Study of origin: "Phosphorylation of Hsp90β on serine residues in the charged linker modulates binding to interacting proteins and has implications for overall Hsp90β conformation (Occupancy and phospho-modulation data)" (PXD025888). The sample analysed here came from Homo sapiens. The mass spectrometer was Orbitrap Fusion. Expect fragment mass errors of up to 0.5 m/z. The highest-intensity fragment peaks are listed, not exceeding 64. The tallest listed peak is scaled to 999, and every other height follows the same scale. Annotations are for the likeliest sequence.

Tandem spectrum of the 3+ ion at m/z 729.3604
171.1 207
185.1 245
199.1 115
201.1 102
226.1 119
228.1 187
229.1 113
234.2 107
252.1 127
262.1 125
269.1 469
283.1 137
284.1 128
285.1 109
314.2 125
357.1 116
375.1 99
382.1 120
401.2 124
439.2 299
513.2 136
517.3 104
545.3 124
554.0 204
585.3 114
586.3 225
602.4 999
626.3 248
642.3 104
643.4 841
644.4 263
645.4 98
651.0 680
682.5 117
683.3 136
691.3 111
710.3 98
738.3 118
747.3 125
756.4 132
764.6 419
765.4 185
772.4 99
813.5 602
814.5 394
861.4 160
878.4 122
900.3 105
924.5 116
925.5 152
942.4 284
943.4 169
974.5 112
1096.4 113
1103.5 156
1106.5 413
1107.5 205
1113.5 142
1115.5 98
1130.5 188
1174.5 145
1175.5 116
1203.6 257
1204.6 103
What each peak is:
269.1 y2 +NK(+8)
382.1 y3 +I
439.2 y4 +G
586.3 y5 +F
643.4 y6 +G
756.4 y7 +I
813.5 y8 +G
942.4 y9 +E
1130.5 y11 +GM
171.1 b2 +GI
228.1 b3 +G
1113.5 b13
252.1 y2-NH3
924.5 y9-H2O
651.0 y13-H2O++
513.2 b6-NH3
683.3 b8-NH3
626.3 y6-NH3 or b7-NH3
772.4 y16++ or b17++
925.5 b11 or y9-NH3
644.4 y6 isotope
814.5 y8 isotope
943.4 y9 isotope
Sequences that fit:
* GIGMGNIGPAGMGMEGIGFGINK(+8): near certain
Monoisotopic mass: 2185.0574 Da
Intensity explained: 48%
Protein: Heterogeneous nuclear ribonucleoprotein M (HNRNPM, P52272)
Protein positions: 323-345
Neutral mass: 2185.059 Da